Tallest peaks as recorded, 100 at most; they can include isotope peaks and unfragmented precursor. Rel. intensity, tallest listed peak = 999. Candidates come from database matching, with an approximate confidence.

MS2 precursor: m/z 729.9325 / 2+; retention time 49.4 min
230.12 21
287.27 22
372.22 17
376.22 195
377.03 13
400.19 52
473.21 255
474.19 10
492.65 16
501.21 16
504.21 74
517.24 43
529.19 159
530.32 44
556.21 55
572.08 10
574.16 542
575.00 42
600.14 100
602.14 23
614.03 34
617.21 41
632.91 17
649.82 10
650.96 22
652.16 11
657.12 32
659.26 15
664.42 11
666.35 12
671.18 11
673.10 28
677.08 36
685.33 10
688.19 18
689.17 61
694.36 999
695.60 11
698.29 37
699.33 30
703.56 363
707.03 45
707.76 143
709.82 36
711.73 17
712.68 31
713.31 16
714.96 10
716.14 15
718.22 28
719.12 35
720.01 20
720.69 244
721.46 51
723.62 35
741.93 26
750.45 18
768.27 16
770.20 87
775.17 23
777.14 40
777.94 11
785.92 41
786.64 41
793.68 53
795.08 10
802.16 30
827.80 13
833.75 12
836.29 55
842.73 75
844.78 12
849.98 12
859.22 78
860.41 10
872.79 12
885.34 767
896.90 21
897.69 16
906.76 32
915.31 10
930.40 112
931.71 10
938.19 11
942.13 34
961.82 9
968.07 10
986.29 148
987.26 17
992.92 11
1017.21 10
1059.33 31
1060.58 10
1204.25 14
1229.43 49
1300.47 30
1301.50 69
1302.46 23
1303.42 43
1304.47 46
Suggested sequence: (tmt)-GLEAGLDTPK(tmt)
Conf.: secure
Modifications: a TMT 6/10/11-plex tag on the N-terminus and a TMT 6/10/11-plex tag on K10
Molecular formula: C59[13C]8H113N13[15N]2O20
Mass error: +0.6 ppm
Backbone bonds with an ion: 8 of 9
From protein: Protein phosphatase 1 regulatory subunit 29 (Elfn2, Q68FM6)
Observed mass: 1457.850 Da
Order not shown by the fragments: G1-L2
Fragment assignments: b7 (885.34), y3 (574.16), y2 (473.21), prec-H2O++ (720.69), y1 (376.22), b3 (529.19), b8 (986.29), y7 (930.40), b4 (600.14), b6 (770.20), y6 (859.22), y4 (689.17), y3-H2O (556.21), b2 (400.19), y3 13C (575.00), b5 (657.12), y8 (1059.33), b8 13C (987.26), y1 13C (377.03), y6 13C (860.41), y2 13C (474.19)

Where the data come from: Taxonomy: Mus musculus. For digestion, trypsin was used. Precursors were fragmented using CID. Fragments were measured at unit resolution, so match them within 0.5 m/z.